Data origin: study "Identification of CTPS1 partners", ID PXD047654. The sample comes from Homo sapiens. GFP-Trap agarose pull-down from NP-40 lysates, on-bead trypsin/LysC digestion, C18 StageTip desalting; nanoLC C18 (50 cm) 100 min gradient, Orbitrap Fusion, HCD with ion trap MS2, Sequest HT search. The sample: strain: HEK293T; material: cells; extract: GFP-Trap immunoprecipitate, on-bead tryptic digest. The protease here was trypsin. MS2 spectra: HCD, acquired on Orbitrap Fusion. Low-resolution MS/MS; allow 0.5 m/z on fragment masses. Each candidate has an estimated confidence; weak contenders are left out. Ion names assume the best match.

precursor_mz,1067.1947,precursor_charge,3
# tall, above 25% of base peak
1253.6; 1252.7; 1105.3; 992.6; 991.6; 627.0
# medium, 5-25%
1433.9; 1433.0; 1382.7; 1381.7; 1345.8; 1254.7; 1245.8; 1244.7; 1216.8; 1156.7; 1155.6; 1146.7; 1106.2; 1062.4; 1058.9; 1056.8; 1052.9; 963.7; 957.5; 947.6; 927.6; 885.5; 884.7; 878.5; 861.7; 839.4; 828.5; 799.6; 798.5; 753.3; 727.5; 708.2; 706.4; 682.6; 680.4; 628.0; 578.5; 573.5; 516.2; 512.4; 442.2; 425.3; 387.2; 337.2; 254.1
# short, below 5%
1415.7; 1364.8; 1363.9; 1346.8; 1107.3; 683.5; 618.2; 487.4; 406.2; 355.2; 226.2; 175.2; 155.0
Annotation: y1+ (175.2) | y3+ (425.3) | y4+ (512.4) | b11++ (573.5) | y10++ (578.5) | y11++ (627.0) | b6+ (680.4) | y6+ (727.5) | y7+ (798.5) | y7+ isotope (799.6) | b8+ (878.5) | y16++ (884.7) | y8+ (927.6) | a9+ (963.7) | b9+ (991.6) | b9+ isotope (992.6) | y20++ (1056.8) | y21++ (1105.3) | y10+ (1155.6) | y10+ isotope (1156.7) | a12+ (1216.8) | b12+ (1244.7) | b12+ isotope (1245.8) | y11+ (1252.7) | y11+ isotope (1253.6) | b13+ (1345.8) | b13+ isotope (1346.8) | y12+ (1381.7) | y12+ isotope (1382.7) | b14-NH3+ (1415.7) | b14+ (1433.0) | b14+ isotope (1433.9)
Proposed sequence: TPPRDLPTIPGVTSPSSDEPPMEASQSHLR
Probability correct: 0.99
Alternatives: nothing close
Chemical formula: C136H219N39O48S | Precursor error: +0.2 ppm | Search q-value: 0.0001 | Taxon: Homo sapiens